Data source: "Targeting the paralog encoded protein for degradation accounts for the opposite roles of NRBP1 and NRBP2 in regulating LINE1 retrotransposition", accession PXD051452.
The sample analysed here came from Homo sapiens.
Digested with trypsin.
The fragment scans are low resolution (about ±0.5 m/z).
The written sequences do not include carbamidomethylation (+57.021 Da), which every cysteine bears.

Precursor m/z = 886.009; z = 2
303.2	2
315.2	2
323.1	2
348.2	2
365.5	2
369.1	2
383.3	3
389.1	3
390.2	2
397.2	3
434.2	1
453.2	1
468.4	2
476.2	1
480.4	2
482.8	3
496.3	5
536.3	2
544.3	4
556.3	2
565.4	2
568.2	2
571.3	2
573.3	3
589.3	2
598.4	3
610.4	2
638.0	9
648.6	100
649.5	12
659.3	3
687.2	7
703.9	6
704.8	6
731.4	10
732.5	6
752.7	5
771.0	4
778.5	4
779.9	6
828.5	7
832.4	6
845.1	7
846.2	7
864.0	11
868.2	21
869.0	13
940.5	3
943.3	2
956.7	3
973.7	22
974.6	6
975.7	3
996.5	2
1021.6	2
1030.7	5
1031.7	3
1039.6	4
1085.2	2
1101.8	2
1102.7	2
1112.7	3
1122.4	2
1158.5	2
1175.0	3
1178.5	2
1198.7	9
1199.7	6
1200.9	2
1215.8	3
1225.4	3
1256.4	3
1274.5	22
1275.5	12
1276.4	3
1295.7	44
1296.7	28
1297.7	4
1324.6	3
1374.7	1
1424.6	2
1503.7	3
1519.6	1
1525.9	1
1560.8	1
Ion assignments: b3 at 348.2 | y3 at 389.1 | b5-NH3 at 556.3 | b5 at 573.3 | y5 at 589.3 | y12++ or b12++ at 648.6 | y6-NH3 at 659.3 | y9 at 973.7 | y9 13C at 974.6 | y11 at 1198.7 | y11 13C at 1199.7 | y12 or b12 at 1295.7
Interpretation: SFLQPPKPLSSLSTLR
Match probability: 0.99
Lower-ranked matches: nothing close
Elemental formula: C81H135N21O23
Calculated monoisotopic mass: 1770.0040 Da
Bond coverage: 5 of 15
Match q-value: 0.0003
Protein: SLAIN motif-containing protein 1 (SLAIN1, Q8ND83)
Precursor neutral mass: 1770.003 Da